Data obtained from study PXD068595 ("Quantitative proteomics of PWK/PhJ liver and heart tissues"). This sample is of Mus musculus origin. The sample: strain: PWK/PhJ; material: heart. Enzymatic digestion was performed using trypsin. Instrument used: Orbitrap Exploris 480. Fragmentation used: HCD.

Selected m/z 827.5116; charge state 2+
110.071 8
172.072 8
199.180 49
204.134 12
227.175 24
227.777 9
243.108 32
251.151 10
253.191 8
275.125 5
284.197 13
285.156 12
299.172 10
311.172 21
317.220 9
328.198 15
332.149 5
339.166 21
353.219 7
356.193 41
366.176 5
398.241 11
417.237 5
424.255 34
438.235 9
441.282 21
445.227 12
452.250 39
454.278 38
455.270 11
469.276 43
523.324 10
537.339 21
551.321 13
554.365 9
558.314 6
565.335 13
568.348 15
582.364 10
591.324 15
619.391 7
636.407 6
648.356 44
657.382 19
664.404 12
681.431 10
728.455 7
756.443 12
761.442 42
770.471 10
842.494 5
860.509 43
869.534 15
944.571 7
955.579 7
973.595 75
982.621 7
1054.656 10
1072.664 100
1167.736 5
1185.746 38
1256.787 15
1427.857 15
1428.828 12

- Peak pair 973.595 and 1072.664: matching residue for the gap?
  Gap: 99.069 | Match: valine (V) | Residue mass: 99.068

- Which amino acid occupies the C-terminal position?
  It is lysine (K).

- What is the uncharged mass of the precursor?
  Neutral mass = 2 × (m/z − 1.00728) = 1653.009 Da.

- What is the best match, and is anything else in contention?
  LLGNAIVIVLGHHLGK (very high)

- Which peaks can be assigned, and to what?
  110.071 Imm-H, 172.072 GN internal, 199.180 a2, 204.134 y2, 227.175 b2, 243.108 GNA internal, 251.151 HL internal, 275.125 HH internal, 284.197 b3, 285.156 LGN internal, 299.172 NAI internal, 317.220 y3, 332.149 GHH internal, 356.193 LGNA internal, 398.241 b4, 441.282 a5, 452.250 b5-NH3, 454.278 y4, 469.276 b5, 554.365 a6, 565.335 b6-NH3, 582.364 b6, 648.356 y6, 664.404 b7-NH3, 681.431 b7, 761.442 y7, 860.509 y8, 973.595 y9, 1072.664 y10, 1185.746 y11, 1256.787 y12, 1427.857 y14

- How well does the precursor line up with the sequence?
  The computed m/z is 827.5118; the error is therefore -0.2 ppm.